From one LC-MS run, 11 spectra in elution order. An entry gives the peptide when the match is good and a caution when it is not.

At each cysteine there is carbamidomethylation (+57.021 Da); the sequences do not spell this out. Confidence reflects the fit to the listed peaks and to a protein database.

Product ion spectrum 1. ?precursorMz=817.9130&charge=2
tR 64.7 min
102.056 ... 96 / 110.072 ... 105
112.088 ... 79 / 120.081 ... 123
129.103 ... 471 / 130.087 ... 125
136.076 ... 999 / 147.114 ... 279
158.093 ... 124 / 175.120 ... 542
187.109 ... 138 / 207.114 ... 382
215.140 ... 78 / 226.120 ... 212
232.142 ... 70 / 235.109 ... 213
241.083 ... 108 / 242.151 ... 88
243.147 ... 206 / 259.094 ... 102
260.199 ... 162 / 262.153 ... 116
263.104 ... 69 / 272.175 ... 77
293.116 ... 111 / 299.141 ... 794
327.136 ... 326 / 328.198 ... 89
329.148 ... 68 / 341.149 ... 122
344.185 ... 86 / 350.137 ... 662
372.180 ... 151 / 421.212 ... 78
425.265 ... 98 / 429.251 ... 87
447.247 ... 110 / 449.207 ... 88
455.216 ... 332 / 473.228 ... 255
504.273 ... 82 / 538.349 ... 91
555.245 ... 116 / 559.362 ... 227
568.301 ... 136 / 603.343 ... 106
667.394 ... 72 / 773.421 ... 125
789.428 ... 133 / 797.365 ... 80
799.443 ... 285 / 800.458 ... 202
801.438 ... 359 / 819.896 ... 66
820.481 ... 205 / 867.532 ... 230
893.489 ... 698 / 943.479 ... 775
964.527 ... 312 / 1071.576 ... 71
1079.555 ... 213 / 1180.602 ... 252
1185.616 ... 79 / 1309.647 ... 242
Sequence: SFDVNKPGADVDELK as its M+1 isotope
Confidence in the match: 0.99
Alternative assignments: -
Matched intensity: 32% | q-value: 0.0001
Annotation: immonium E (102.056), immonium F (120.081), y1-H2O+ (129.103), y1-NH3+ (130.087), y1+ (147.114), a2+ (207.114), internal-PGA (226.120), b2+ (235.109), y2+ (260.199), internal-DVN (329.148), internal-PGAD (341.149), b3+ (350.137), a4+ (421.212), b4+ (449.207), y4+ (504.273), internal-PGADVD (555.245), y5+ (603.343), y9+ (943.479), y10+ (1071.576), y11+ (1185.616)

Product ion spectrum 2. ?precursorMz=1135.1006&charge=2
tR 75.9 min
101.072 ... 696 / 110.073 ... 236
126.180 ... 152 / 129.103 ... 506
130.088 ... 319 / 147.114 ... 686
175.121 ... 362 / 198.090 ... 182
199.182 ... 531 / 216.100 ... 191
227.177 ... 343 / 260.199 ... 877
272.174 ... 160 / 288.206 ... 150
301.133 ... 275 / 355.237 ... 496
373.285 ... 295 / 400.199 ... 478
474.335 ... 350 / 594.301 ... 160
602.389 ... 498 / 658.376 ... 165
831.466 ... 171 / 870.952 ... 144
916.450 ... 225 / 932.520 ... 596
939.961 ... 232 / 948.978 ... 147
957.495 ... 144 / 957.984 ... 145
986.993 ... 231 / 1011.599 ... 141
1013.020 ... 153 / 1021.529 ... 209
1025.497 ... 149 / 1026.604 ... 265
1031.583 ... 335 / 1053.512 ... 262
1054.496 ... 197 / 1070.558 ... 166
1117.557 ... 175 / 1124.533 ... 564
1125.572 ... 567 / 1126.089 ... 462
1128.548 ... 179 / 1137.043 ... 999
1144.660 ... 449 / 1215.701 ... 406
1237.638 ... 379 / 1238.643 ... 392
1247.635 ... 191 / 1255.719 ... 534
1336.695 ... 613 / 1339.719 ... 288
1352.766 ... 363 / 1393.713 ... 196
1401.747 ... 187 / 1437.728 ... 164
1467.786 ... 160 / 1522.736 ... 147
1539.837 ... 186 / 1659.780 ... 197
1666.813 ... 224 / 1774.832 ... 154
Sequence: LLQSSSNADHALVTNDGATILK as its M+1 isotope
Confidence in the match: 0.99
Alternative assignments: -
Matched intensity: 66% | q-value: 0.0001
Annotation: immonium Q (101.072), immonium H (110.073), y1-H2O+ (129.103), y1-NH3+ (130.088), y1+ (147.114), internal-QS-H2O (198.090), a2+ (199.182), internal-QS (216.100), b2+ (227.177), y2+ (260.199), b3+ (355.237), y3+ (373.285), y4+ (474.335), y6+ (602.389), y8+ (831.466), b9+ (916.450), y9+ (932.520), b19-NH3++ (939.961), y19-NH3++ (948.978), y19++ (957.495), y20-NH3++ (1013.020), y20++ (1021.529), y10+ (1031.583), b10+ (1053.512), b11+ (1124.533), precursor-H2O++ (1125.572), precursor-NH3++ (1126.089), y11+ (1144.660), y12+ (1215.701), b12+ (1237.638), b12+ isotope (1238.643), b13+ (1336.695), y13+ (1352.766), b14+ (1437.728), y14+ (1467.786), b16+ (1666.813)

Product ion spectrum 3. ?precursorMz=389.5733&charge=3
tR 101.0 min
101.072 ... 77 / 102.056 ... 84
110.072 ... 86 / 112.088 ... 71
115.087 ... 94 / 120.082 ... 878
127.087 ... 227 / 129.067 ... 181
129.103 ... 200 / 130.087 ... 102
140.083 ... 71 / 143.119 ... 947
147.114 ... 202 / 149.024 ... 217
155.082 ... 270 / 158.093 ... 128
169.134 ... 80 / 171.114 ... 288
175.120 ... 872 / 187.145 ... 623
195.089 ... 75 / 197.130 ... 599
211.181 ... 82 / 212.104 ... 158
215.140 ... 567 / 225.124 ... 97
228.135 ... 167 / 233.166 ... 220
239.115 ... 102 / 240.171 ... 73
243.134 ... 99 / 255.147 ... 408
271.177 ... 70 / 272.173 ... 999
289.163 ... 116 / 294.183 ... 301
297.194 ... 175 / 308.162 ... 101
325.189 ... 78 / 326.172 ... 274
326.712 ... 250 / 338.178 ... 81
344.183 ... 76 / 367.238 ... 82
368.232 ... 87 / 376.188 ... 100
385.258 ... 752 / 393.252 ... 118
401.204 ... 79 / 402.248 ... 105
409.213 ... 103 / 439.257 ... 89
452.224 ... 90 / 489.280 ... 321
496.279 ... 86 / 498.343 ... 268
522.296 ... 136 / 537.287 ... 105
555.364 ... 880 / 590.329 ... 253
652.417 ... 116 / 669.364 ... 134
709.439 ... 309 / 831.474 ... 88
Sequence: EITLGPGILPR as its M+1 isotope
Confidence in the match: 0.99
Alternative assignments: -
Matched intensity: 56% | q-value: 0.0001
Annotation: a1+ (102.056), immonium R-NH3 (112.088), internal-GP-CO (127.087), internal-LG-CO (143.119), internal-GP (155.082), y1-NH3+ (158.093), internal-LG (171.114), y1+ (175.120), internal-GPG (212.104), a2+ (215.140), b2-H2O+ (225.124), b2+ (243.134), y2-NH3+ (255.147), y2+ (272.173), internal-LGPG (325.189), b3-H2O+ (326.172), y6++ (326.712), b3+ (344.183), y3-NH3+ (368.232), y3+ (385.258), b4-H2O+ (439.257), b5-H2O+ (496.279), y4+ (498.343), y5+ (555.364), y6+ (652.417), y7+ (709.439)

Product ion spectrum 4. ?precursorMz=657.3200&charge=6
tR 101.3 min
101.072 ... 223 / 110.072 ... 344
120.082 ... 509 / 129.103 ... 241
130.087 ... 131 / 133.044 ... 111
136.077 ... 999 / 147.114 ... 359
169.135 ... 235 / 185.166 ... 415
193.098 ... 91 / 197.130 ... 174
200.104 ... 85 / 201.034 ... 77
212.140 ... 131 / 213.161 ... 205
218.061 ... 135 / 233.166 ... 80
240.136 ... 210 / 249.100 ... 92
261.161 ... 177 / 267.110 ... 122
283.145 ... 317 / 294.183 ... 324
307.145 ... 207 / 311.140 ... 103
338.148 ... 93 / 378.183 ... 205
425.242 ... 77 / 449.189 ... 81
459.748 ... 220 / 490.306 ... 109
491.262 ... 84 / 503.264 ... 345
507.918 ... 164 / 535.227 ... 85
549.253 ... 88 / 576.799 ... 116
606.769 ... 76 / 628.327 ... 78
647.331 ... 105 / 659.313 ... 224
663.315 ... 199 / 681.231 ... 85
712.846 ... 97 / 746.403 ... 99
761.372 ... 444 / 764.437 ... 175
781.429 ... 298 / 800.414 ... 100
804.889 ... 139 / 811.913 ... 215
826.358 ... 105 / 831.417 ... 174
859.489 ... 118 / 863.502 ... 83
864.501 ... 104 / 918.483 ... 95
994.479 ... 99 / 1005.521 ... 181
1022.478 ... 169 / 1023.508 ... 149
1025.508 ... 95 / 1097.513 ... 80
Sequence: GCDSFNAQVIVLNHPGQISAGYSPVLDCHTAHIACK as its M+2 isotope
Confidence in the match: 0.80
Alternative assignments: GCDSFNAQVIVLN[Deamidated]HPGQISAGYSPVLDCHTAHIACK as its M+1 isotope 0.05
Annotation (top candidate): immonium Q (101.072), immonium H (110.072), immonium F (120.082), y1-H2O+ (129.103), y1-NH3+ (130.087), immonium C(cam) (133.044), immonium Y (136.077), y1+ (147.114), b2+ (218.061), y2+ (307.145), y3+ (378.183), internal-PVLD (425.242), y4+ (491.262), y13+++ (507.918), y9++ (549.253), y10++ (606.769), y5+ (628.327), y11++ (663.315), b6+ (681.231), y12++ (712.846), y13++ (761.372), y7+ (800.414), y14++ (804.889), y9+ (1097.513)

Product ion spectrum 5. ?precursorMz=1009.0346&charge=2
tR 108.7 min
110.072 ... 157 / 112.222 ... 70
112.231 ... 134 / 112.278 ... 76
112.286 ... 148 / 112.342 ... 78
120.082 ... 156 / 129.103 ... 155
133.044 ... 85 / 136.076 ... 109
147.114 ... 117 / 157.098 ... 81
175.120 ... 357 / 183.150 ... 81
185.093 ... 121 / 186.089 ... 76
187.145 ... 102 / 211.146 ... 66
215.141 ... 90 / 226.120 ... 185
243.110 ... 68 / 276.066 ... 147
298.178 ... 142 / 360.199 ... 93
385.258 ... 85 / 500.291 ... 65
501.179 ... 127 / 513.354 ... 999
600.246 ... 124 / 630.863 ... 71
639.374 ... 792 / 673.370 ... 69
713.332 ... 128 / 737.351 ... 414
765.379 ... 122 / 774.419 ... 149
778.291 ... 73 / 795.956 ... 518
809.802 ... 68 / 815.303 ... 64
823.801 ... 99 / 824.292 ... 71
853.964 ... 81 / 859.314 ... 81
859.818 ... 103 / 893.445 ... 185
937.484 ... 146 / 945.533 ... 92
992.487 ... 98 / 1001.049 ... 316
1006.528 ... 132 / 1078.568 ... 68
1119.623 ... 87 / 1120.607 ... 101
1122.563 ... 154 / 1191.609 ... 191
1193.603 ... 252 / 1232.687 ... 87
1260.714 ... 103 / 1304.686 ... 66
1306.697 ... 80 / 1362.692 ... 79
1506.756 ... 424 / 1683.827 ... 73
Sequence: LAPQCDVIIIGVPSENYK as its M+1 isotope
Confidence in the match: 0.90
Alternative assignments: -
Matched intensity: 14% | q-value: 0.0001
Annotation: y1-H2O+ (129.103), immonium C(cam) (133.044), immonium Y (136.076), y1+ (147.114), y6+ (737.351), y8+ (893.445), y9+ (1006.528), y10+ (1119.623), y11+ (1232.687)

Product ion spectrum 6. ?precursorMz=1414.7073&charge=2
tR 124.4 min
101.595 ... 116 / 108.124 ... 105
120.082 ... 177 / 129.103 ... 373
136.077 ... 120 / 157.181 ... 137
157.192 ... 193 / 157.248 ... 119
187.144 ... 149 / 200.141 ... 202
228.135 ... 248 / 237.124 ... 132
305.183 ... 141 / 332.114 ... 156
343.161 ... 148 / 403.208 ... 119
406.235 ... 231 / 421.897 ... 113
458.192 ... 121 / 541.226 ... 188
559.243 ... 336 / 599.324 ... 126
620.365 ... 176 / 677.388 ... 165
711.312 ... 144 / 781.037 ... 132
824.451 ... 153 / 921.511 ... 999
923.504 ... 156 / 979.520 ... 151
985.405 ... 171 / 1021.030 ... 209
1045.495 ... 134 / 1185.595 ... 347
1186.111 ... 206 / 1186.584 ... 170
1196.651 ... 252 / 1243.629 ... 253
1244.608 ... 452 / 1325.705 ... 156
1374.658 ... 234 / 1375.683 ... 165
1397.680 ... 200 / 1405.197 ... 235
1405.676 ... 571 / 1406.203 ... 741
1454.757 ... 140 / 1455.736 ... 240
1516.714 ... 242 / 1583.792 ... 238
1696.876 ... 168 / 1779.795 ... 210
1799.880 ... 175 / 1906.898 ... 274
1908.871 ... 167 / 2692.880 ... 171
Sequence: NLDDTIDSEKLEEEFKPFGTITSAK as its M+1 isotope
Confidence in the match: 0.99
Alternative assignments: -
Matched intensity: 56% | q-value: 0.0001
Annotation: immonium F (120.082), y1-H2O+ (129.103), a2+ (200.141), b2+ (228.135), y3+ (305.183), b3+ (343.161), y4+ (406.235), b4+ (458.192), b5-H2O+ (541.226), b5+ (559.243), y6+ (620.365), y7+ (677.388), y8+ (824.451), y9+ (921.511), b9-H2O+ (985.405), y18++ (1021.030), y21++ (1185.595), y11+ (1196.651), b11+ (1244.608), y12+ (1325.705), precursor-H2O++ (1405.197), precursor-NH3++ (1405.676), y13+ (1454.757), y14+ (1583.792), y15+ (1696.876), b16+ (1906.898)

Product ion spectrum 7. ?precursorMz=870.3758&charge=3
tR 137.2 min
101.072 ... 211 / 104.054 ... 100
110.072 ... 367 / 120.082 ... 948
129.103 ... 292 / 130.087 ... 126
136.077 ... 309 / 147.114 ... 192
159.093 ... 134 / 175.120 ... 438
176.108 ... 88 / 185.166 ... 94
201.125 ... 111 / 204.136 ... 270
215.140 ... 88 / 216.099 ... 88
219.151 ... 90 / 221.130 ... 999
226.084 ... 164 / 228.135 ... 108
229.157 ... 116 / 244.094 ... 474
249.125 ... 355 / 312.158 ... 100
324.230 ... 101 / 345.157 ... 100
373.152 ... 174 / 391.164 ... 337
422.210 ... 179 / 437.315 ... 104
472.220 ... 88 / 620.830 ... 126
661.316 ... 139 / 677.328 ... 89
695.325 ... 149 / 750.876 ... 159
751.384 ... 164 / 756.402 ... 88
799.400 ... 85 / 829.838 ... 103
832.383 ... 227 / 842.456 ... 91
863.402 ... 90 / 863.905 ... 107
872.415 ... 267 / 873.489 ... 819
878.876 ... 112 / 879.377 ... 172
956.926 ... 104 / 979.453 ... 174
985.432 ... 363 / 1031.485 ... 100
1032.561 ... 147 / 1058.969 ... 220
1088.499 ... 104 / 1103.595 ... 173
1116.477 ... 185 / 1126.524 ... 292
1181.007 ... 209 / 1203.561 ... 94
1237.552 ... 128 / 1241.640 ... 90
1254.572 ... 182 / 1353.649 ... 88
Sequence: unknown

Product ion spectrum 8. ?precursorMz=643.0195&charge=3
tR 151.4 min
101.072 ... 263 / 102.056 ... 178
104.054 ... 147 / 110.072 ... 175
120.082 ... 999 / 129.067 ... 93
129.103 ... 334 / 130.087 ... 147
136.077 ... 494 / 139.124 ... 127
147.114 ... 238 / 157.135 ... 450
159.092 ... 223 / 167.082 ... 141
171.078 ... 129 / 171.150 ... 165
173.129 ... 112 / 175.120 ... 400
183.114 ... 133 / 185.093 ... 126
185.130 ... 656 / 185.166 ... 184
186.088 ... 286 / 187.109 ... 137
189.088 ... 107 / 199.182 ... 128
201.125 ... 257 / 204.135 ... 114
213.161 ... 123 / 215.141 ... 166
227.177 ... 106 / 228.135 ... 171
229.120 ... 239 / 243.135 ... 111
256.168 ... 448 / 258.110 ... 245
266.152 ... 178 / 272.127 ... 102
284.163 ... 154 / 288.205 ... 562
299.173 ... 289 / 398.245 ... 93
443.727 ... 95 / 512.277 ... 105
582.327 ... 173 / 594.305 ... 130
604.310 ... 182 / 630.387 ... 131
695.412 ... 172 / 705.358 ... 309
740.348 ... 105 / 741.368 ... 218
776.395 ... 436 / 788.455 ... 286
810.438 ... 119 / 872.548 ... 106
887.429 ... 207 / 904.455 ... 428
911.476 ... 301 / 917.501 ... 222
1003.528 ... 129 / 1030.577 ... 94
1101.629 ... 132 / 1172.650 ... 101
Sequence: LDPSVIGQLVQATSNDIR as its M+1 isotope
Confidence in the match: 0.99
Alternative assignments: -
Matched intensity: 33% | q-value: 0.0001
Annotation: immonium Q (101.072), y1+ (175.120), a2+ (201.125), b2+ (229.120), internal-PSV-H2O (266.152), internal-PSV (284.163), y2+ (288.205), internal-IGQ (299.173), internal-VIGQ (398.245), y8-H2O++ (443.727), b5+ (512.277), internal-PSVIGQ (582.327), y5+ (604.310), y6+ (705.358), y7+ (776.395), b8+ (810.438), y8-NH3+ (887.429), y8+ (904.455), y9+ (1003.528)

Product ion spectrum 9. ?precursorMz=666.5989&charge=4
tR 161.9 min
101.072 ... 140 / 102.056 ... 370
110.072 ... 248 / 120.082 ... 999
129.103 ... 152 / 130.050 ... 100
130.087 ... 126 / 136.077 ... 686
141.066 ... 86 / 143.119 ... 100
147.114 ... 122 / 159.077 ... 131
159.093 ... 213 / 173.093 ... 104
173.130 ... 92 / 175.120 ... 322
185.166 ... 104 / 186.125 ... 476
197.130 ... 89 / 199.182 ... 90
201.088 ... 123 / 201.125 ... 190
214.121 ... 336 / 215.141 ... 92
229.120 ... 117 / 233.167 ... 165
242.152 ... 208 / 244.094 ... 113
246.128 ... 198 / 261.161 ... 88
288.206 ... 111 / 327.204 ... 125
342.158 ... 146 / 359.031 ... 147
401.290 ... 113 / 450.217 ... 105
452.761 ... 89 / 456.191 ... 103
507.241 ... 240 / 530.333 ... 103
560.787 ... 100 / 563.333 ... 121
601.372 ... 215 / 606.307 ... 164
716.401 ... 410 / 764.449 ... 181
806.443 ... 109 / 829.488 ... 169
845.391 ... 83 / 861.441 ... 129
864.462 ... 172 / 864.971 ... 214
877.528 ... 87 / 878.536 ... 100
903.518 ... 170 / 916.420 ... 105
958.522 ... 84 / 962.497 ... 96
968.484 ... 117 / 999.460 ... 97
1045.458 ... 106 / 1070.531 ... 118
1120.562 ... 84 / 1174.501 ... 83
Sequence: SPEHLIQYLFAELGTTGSIDGEKR as its M+2 isotope
Confidence in the match: 0.50
Alternative assignments: -
Annotation: immonium Q (101.072), immonium E (102.056), immonium H (110.072), immonium F (120.082), immonium Y (136.077), y1+ (175.120), y11++ (560.787), b10-NH3++ (606.307), y8+ (861.441), y9+ (962.497), b8+ (968.484), y11+ (1120.562)

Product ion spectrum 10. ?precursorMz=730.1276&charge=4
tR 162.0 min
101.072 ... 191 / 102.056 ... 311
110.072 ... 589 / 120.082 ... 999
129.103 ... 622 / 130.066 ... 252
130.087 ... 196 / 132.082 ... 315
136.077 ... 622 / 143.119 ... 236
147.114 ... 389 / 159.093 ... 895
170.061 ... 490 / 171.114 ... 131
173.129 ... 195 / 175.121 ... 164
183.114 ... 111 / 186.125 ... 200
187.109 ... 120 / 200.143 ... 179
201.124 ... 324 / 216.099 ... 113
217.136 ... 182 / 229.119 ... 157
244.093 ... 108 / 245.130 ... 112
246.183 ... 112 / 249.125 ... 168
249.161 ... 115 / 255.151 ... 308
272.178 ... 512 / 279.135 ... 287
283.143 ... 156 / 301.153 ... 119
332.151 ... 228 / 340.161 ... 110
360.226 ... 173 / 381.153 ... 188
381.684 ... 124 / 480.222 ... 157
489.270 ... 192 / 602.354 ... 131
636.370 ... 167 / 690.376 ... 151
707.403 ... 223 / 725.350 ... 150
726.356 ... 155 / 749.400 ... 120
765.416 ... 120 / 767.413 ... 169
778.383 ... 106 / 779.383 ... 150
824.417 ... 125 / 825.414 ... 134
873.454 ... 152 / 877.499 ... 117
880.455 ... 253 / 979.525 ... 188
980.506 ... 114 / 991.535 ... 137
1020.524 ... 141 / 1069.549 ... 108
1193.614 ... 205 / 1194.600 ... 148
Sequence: WLDGAHVVFGEVLDGKDVVDYIENVK as its M+1 isotope
Confidence in the match: 0.90
Alternative assignments: -
Matched intensity: 49% | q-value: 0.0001
Annotation: immonium E (102.056), immonium H (110.072), immonium F (120.082), y1-H2O+ (129.103), y1-NH3+ (130.087), immonium Y (136.077), y1+ (147.114), immonium W (159.093), internal-DGA (244.093), y2+ (246.183), a2+ (272.178), internal-DGK (301.153), y3+ (360.226), internal-DGAH (381.153), y4+ (489.270), y5+ (602.354), y6+ (765.416), b7+ (779.383), y7+ (880.455), y8+ (979.525), y19++ (1069.549), y10+ (1193.614)

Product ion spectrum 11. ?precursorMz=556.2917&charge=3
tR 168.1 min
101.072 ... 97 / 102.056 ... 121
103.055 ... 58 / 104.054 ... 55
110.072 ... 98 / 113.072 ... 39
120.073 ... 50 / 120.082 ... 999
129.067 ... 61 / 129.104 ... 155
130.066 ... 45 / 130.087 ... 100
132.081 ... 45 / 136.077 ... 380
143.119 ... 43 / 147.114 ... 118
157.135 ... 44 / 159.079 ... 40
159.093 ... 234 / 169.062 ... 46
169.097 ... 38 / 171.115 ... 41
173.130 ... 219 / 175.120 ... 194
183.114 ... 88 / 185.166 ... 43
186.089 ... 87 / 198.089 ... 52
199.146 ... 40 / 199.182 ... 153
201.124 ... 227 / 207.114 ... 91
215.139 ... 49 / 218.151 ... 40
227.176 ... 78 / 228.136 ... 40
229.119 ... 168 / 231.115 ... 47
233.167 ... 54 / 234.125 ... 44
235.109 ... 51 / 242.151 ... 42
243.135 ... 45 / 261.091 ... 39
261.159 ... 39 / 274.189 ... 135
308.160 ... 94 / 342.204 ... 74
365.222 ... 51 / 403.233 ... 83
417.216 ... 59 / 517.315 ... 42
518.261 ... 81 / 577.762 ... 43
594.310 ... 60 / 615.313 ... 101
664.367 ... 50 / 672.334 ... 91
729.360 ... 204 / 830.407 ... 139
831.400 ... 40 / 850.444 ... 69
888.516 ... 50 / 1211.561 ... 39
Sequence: LDLISFFTGGPDEVR as its M+1 isotope
Confidence in the match: 0.99
Alternative assignments: -
Matched intensity: 49% | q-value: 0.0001
Annotation: immonium E (102.056), immonium F (120.082), internal-TG (159.079), y1+ (175.120), internal-LI-CO (199.182), a2+ (201.124), internal-SF-CO (207.114), internal-LI (227.176), b2+ (229.119), internal-SF (235.109), y2+ (274.189), y5++ (308.160), b3+ (342.204), y3+ (403.233), y4+ (518.261), y5+ (615.313), y6+ (672.334), y7+ (729.360), y8+ (830.407)

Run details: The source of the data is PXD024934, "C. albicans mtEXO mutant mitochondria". The sample material stems from Candida albicans. Experimental condition: material: isolated mitochondria; extract: FASP trypsin digest. Proteins were subjected to digestion with trypsin. Instrument: LTQ Orbitrap Elite; fragmentation: HCD.